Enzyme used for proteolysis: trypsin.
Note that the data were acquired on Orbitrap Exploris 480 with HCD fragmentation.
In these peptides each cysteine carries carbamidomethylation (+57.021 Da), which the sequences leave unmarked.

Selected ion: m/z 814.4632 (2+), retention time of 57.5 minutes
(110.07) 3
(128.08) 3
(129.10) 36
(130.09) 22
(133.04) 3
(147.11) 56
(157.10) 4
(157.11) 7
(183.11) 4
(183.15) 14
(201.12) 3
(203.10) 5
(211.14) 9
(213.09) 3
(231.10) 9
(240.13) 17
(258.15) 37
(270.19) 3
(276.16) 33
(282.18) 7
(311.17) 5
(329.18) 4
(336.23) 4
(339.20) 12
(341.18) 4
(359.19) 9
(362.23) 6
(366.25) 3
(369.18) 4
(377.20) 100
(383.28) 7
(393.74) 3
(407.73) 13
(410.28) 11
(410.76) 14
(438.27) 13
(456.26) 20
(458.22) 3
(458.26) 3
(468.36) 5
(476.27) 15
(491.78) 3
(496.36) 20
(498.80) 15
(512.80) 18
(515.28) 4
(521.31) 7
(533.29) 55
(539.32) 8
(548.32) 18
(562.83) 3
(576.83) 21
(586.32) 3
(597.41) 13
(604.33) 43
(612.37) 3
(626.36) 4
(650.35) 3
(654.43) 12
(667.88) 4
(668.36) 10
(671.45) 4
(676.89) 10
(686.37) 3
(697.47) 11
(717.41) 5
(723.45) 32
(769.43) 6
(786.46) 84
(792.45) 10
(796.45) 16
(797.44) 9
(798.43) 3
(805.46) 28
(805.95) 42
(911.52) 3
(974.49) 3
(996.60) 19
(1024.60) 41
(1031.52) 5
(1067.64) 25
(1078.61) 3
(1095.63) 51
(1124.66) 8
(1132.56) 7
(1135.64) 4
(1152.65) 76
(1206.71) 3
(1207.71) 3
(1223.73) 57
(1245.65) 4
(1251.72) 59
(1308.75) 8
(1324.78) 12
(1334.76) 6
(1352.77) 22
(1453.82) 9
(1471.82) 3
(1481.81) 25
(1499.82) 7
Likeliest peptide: RILITGCPLAGVTEK
Confidence: secure
Elemental formula: C71H126N20O21S
Error: -0.5 ppm
Explained intensity: 80%
Observed mass: 1626.912 Da
Order not fixed by the main ion series: none
Fragment matches: 147.11 y1, 276.16 y2, 377.20 y3, 476.27 y4, 533.29 y5, 604.33 y6, 717.41 y7, 974.49 y9, 1031.52 y10, 1132.56 y11, 1245.65 y12, 1471.82 y14, 270.19 b2, 383.28 b3, 496.36 b4, 597.41 b5, 654.43 b6, 407.73 b7^2, 911.52 b8, 456.26 b8^2, 1024.60 b9, 512.80 b9^2, 1095.63 b10, 548.32 b10^2, 1152.65 b11, 576.83 b11^2, 1251.72 b12, 626.36 b12^2, 1352.77 b13, 676.89 b13^2, 1481.81 b14, 129.10 y1-H2O, 130.09 y1-NH3, 258.15 y2-H2O, 359.19 y3-H2O, 458.26 y4-H2O, 515.28 y5-H2O, 586.32 y6-H2O, 366.25 b3-NH3, 796.45 b7-H2O, 797.44 b7-NH3, 1078.61 b10-NH3, 539.32 b10-H2O^2, 1135.64 b11-NH3, 1334.76 b13-H2O, 667.88 b13-H2O^2, 468.36 a4, 996.60 a9, 1067.64 a10, 1124.66 a11, 1223.73 a12, 1324.78 a13, 1453.82 a14, 805.46 precursor-H2O^2, 805.95 precursor-NH3^2, 157.10 int. GV, 183.11 int. VT-H2O, 183.15 int. PL-CO, 201.12 int. VT, 203.10 int. TE-CO, 211.14 int. PL, 213.09 int. TE-H2O, 231.10 int. TE, 282.18 int. PLA, 329.18 int. AGVT, 339.20 int. PLAG, 438.27 int. PLAGV, 133.04 imm(C(cam))